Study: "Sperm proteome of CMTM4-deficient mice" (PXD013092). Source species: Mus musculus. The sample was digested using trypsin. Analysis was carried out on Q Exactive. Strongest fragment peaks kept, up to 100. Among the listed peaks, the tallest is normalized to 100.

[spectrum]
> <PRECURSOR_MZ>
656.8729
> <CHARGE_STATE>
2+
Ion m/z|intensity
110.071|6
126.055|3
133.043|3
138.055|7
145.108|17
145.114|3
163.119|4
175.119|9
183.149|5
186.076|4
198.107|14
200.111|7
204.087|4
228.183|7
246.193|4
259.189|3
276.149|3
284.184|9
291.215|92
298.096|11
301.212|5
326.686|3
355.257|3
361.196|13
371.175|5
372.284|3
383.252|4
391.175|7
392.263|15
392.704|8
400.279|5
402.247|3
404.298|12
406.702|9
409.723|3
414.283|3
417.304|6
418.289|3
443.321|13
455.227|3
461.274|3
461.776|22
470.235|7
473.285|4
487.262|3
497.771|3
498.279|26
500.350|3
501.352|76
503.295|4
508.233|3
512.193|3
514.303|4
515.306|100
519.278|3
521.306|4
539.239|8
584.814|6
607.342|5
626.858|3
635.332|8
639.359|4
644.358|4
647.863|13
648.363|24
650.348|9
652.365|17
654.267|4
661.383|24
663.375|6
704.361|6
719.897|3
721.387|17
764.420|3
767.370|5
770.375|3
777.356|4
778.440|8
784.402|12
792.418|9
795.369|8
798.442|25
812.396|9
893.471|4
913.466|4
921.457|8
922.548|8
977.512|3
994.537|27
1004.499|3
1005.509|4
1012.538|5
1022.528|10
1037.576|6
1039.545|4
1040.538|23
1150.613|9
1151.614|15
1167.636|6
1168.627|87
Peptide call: (itraq4)-RVDHC(cam)PIK(itraq4) (0.99)
Modifications: an iTRAQ 4-plex tag on the N-terminus, carbamidomethylation on C5 and an iTRAQ 4-plex tag on K8; Molecular formula: C51[13C]6H97N17[15N]2O14S; Explained intensity: 54%; Cleavages seen: 7 of 7; Species: Mus musculus
Fragment assignments: 291.215 is y1, 404.298 is y2, 501.352 is y3, 661.383 is y4, 798.442 is y5, 913.466 is y6, 1012.538 is y7, 301.212 is b1, 400.279 is b2, 515.306 is b3, 652.365 is b4, 326.686 is b4++, 812.396 is b5, 406.702 is b5++, 455.227 is b6++, 1022.528 is b7, 644.358 is y4-NH3, 497.771 is y7-H2O++, 383.252 is b2-NH3, 498.279 is b3-NH3, 635.332 is b4-NH3, 795.369 is b5-NH3, 1005.509 is b7-NH3, 372.284 is a2, 784.402 is a5, 994.537 is a7, 647.863 is parent-H2O++, 648.363 is parent-NH3++, 298.096 is HC(cam) internal, 371.175 is C(cam)PI internal, 508.233 is HC(cam)PI internal, 512.193 is VDHC(cam) internal, 110.071 is immonium H, 133.043 is immonium C(cam), 145.108 is whole tag